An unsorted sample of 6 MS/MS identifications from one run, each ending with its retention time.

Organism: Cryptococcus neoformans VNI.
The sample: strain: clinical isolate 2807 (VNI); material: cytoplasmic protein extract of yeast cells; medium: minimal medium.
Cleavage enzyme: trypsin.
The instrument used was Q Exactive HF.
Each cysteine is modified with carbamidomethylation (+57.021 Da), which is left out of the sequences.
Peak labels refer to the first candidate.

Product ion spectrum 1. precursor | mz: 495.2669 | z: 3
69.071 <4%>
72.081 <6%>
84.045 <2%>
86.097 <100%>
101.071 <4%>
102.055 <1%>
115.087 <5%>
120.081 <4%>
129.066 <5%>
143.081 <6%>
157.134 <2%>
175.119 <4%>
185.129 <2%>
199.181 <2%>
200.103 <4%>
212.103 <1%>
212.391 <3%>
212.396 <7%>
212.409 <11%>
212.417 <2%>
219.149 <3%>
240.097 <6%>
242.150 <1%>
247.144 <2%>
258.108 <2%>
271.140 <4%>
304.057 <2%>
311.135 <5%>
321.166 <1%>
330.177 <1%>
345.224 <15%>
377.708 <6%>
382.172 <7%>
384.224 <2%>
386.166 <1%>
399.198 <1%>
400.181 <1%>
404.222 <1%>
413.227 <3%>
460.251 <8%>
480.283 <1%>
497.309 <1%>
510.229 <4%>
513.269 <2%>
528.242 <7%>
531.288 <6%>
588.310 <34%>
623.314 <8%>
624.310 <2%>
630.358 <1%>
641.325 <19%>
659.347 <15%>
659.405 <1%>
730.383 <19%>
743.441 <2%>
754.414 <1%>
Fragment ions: 175.119 = y1 +R, 345.224 = y3 +GL, 460.251 = y4 +D, 531.288 = y5 +A, 588.310 = y6 +G, 659.347 = y7 +A, 330.177 = y7^2+, 730.383 = y8 +A, 258.108 = b2 +EQ, 400.181 = b4 +AA, 528.242 = b5 +Q, 641.325 = b6 +L, 754.414 = b7 +I, 240.097 = b2-H2O, 311.135 = b3-H2O, 382.172 = b4-H2O, 510.229 = b5-H2O, 623.314 = b6-H2O, 102.055 = a1, 115.087 = int(AA-CO), 129.066 = int(AG), 143.081 = int(AA), 157.134 = int(IA-CO), 185.129 = int(IA), 200.103 = int(QA), 242.150 = int(QL), 271.140 = int(QAA), 384.224 = int(AAQL), 399.198 = int(QAAQ), 84.045 = immonium E-H2O, 86.097 = immonium L/I, 101.071 = immonium Q
Possible identities:
- EQAAQLIAAGADGLR, confident
tR = 81.0 min

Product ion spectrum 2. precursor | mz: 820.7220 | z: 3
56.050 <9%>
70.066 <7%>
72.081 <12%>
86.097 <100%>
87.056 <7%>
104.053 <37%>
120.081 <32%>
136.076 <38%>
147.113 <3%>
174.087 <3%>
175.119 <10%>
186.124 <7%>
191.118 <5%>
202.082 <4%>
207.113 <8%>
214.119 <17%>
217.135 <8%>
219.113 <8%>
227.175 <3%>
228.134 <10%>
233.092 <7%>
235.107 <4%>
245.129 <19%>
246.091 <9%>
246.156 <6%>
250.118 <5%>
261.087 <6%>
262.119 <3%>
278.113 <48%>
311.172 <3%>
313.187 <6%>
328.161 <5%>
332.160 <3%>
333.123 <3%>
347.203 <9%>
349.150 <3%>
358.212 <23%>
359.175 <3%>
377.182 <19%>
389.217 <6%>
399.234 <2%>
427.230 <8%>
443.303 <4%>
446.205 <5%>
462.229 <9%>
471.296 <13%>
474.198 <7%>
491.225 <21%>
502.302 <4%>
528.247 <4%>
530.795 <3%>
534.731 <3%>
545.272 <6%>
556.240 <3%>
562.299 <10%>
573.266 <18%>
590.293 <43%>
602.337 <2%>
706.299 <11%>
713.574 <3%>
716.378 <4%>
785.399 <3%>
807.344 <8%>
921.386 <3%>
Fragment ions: 175.119 = y1 +R, 246.156 = y2 +A, 347.203 = y3 +T, 462.229 = y4 +D, 706.299 = y6 +DE, 807.344 = y7 +T, 921.386 = y8 +N, 534.731 = y9^2+ +F, 278.113 = b2 +YN, 377.182 = b3 +V, 491.225 = b4 +N, 590.293 = b5 +V, 261.087 = b2-NH3, 359.175 = b3-H2O, 474.198 = b4-NH3, 573.266 = b5-NH3, 250.118 = a2, 562.299 = a5, 174.087 = int(NS-CO), 186.124 = int(NV-CO), 202.082 = int(NS), 207.113 = int(SF-CO), 214.119 = int(NV), 217.135 = int(PF-CO), 227.175 = int(IL), 235.107 = int(SF), 245.129 = int(PF), 246.091 = int(MN), 262.119 = int(FN), 311.172 = int(NVP), 313.187 = int(VNV), 328.161 = int(NVN), 333.123 = int(MNS), 349.150 = int(NSF), 358.212 = int(PFI), 427.230 = int(NVNV), 446.205 = int(LMNS), 471.296 = int(PFIL), 602.337 = int(PFILM), 716.378 = int(PFILMN), 70.066 = immonium P, 72.081 = immonium V, 86.097 = immonium L/I, 87.056 = immonium N, 104.053 = immonium M, 120.081 = immonium F, 136.076 = immonium Y
Possible identities:
- YNVNVPFILMNSFNTDEDTAR, confident
tR = 137.3 min

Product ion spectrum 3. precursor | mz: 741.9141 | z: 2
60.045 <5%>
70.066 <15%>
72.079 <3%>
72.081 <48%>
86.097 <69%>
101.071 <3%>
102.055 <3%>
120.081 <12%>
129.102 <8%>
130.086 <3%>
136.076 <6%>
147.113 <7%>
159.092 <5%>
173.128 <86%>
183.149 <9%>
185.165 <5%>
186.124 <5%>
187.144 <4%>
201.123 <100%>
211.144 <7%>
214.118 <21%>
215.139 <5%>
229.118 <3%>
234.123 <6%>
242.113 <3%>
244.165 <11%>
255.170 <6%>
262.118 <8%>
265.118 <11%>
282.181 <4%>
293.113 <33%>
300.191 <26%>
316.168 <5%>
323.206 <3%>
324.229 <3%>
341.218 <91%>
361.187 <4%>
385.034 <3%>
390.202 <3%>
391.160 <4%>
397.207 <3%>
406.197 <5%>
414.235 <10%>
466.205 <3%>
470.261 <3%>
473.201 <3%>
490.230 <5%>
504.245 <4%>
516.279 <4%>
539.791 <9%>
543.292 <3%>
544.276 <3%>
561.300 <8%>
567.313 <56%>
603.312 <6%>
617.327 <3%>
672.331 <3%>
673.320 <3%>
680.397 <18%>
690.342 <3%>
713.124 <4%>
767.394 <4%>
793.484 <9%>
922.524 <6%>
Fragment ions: 147.113 = y1 +K, 244.165 = y2 +P, 341.218 = y3 +P, 470.261 = y4 +E, 567.313 = y5 +P, 680.397 = y6 +L, 793.484 = y7 +L, 922.524 = y8 +E, 201.123 = b2 +SI, 300.191 = b3 +V, 414.235 = b4 +N, 561.300 = b5 +F, 690.342 = b6 +E, 129.102 = y1-H2O, 130.086 = y1-NH3, 323.206 = y3-H2O, 282.181 = b3-H2O, 397.207 = b4-NH3, 543.292 = b5-H2O, 544.276 = b5-NH3, 672.331 = b6-H2O, 673.320 = b6-NH3, 60.045 = a1, 173.128 = a2, 183.149 = int(LP-CO), 186.124 = int(VN-CO), 211.144 = int(LP), 214.118 = int(VN), 234.123 = int(NF-CO), 262.118 = int(NF), 324.229 = int(LLP), 361.187 = int(VNF), 390.202 = int(FEL), 391.160 = int(NFE), 490.230 = int(VNFE), 504.245 = int(NFEL), 70.066 = immonium P, 72.081 = immonium V, 86.097 = immonium L/I, 102.055 = immonium E, 120.081 = immonium F
Possible identities:
- SIVNFELLPEPPK, confident
tR = 110.1 min

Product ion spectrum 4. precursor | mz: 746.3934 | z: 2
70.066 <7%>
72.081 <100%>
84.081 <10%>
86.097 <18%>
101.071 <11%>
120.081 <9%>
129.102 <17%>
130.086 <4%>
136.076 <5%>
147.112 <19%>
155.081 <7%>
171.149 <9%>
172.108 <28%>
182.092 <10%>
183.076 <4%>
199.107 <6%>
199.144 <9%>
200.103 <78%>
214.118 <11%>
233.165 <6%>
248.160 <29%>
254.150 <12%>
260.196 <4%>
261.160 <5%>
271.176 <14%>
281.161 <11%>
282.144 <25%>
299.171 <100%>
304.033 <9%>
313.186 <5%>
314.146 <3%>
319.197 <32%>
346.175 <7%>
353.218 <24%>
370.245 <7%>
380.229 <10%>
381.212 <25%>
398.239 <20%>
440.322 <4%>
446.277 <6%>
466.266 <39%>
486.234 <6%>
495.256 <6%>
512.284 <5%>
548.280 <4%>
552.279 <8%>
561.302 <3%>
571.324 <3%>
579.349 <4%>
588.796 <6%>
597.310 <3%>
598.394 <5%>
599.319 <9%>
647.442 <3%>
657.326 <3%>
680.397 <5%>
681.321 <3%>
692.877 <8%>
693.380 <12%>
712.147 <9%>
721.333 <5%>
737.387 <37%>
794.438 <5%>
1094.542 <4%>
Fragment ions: 147.112 = y1 +K, 248.160 = y2 +T, 319.197 = y3 +A, 466.266 = y4 +F, 579.349 = y5 +I, 680.397 = y6 +T, 794.438 = y7 +N, 1094.542 = y10 +NGE, 597.310 = y11^2+ +V, 200.103 = b2 +QA, 299.171 = b3 +V, 398.239 = b4 +V, 512.284 = b5 +N, 129.102 = y1-H2O, 130.086 = y1-NH3, 588.796 = y11-NH3^2+, 182.092 = b2-H2O, 183.076 = b2-NH3, 281.161 = b3-H2O, 282.144 = b3-NH3, 380.229 = b4-H2O, 381.212 = b4-NH3, 495.256 = b5-NH3, 552.279 = b6-NH3, 681.321 = b7-NH3, 101.071 = a1, 172.108 = a2, 271.176 = a3, 370.245 = a4, 737.387 = precursor-H2O^2+, 171.149 = int(VV-CO), 199.144 = int(VV), 214.118 = int(VN), 233.165 = int(IF-CO), 261.160 = int(IF), 313.186 = int(VVN), 72.081 = immonium V, 84.081 = immonium K-NH3, 86.097 = immonium L/I, 120.081 = immonium F
Possible identities:
- QAVVNGENTIFATK, confident
tR = 64.5 min

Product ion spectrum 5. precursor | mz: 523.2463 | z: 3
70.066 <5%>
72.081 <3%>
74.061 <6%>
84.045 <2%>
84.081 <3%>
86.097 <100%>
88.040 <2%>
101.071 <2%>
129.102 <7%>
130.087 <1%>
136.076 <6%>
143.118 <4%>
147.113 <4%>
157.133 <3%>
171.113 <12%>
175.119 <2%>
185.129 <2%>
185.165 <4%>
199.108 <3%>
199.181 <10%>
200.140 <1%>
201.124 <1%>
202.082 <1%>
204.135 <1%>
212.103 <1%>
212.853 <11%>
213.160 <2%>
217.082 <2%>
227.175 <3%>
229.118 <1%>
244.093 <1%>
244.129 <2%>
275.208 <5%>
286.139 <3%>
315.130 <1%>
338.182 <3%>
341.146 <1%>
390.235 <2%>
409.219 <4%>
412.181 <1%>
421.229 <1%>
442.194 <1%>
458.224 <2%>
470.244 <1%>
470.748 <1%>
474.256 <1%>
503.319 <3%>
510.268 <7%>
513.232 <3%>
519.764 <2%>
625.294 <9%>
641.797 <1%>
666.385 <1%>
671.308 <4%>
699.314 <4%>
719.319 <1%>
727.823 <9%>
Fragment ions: 175.119 = y1 +R, 338.182 = y2 +Y, 409.219 = y3 +A, 510.268 = y4 +T, 625.294 = y5 +D, 519.764 = y9^2+, 641.797 = y11^2+ +ED, 699.314 = y12^2+ +D, 727.823 = y13^2+ +G, 171.113 = b2 +LG, 286.139 = b3 +D, 143.118 = a2, 201.124 = int(ID-CO), 217.082 = int(DT), 229.118 = int(ID), 244.129 = int(DK), 74.061 = immonium T, 84.045 = immonium E-H2O, 84.081 = immonium K-NH3, 86.097 = immonium L/I, 88.040 = immonium D, 136.076 = immonium Y
Possible identities:
- LGDEDKDGIDTAYR, confident
tR = 44.1 min

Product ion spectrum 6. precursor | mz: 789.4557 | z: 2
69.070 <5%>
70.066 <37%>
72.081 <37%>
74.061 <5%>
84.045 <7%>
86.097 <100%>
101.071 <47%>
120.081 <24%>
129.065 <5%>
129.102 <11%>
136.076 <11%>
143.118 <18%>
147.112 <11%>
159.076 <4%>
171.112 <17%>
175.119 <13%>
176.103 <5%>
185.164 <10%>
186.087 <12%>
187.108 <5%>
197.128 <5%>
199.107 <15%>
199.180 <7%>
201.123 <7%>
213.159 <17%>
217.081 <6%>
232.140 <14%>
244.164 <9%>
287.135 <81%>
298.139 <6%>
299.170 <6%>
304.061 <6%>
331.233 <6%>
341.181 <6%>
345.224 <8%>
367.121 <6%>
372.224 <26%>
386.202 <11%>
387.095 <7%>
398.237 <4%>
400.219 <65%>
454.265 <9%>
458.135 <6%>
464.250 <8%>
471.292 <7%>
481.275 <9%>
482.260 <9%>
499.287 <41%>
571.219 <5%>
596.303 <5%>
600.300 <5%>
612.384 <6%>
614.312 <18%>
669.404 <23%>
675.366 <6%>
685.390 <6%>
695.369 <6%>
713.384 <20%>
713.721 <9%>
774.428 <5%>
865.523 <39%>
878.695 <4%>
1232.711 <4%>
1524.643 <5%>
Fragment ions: 175.119 = y1 +R, 232.140 = y2 +G, 345.224 = y3 +L, 612.384 = y6 +PGL, 669.404 = y7 +G, 865.523 = y9 +PV, 159.076 = b2 +TG, 287.135 = b3 +Q, 400.219 = b4 +I, 499.287 = b5 +V, 614.312 = b6 +D, 713.384 = b7 +V, 481.275 = b5-H2O, 482.260 = b5-NH3, 596.303 = b6-H2O, 695.369 = b7-H2O, 74.061 = a1, 372.224 = a4, 471.292 = a5, 685.390 = a7, 143.118 = int(GL-CO), 171.112 = int(GL), 185.164 = int(IV-CO), 186.087 = int(GQ), 197.128 = int(VP), 213.159 = int(IV), 299.170 = int(GQI), 398.237 = int(GQIV), 70.066 = immonium P, 72.081 = immonium V, 84.045 = immonium Q-NH3, 86.097 = immonium L/I, 101.071 = immonium Q
Possible identities:
- TGQIVDVPVGPGLLGR, confident
tR = 97.3 min